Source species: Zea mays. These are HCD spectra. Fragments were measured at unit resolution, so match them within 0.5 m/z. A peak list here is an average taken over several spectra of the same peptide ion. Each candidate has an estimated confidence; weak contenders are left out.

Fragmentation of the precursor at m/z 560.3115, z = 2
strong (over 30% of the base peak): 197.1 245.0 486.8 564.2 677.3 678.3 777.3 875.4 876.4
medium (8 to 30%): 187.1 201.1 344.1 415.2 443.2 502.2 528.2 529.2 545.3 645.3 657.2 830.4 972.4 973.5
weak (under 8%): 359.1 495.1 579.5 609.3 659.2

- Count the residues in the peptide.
  A total of 10 residues.

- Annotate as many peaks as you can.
  y5 564.2; y6 +L 677.3; y8 +VV 875.4; y9 +P 972.4; y9++ 486.8; b2 +FP 245.0; b3 +V 344.1; b4 +V 443.2; y6-H2O 659.2; a4 415.2; a5 528.2; a8 830.4; y6 isotope 678.3; y8 isotope 876.4; y9 isotope 973.5

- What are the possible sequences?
  FPVVLSQSSR
Chance of being right: 99%

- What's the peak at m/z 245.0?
  At m/z 245.0: b2, corresponding to the first 2 residues (FP), charge 1+.

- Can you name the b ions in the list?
  b2, b3 and b4.